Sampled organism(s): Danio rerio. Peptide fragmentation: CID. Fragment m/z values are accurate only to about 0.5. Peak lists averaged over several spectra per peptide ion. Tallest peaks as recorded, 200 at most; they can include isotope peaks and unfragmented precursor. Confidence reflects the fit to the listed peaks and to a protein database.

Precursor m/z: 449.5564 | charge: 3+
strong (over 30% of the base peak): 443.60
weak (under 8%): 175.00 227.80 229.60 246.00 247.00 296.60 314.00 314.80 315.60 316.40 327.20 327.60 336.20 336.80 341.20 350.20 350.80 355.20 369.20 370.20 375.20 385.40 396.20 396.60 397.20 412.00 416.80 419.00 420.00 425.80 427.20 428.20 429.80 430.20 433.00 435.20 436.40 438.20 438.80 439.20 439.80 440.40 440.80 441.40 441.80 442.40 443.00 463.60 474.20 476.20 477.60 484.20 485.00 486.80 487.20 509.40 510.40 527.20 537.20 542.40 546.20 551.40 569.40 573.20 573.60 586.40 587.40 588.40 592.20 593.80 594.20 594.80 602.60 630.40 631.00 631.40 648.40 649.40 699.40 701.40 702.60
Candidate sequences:
- AALENSLGDTEAR | 0.99
PTMs: none
Elemental formula: C54H91N17O23
Calculated mass: 1345.6474 Da
Order not shown by the fragments: A1-S6, G8-D9, A12-R13
Peak labels:
375.20: y3
436.40: b9^2
443.60: precursor-H2O^3
476.20: y4
486.80: b10^2
551.40: b11^2
586.40: b6
648.40: y6
649.40: y6 iso1
699.40: b7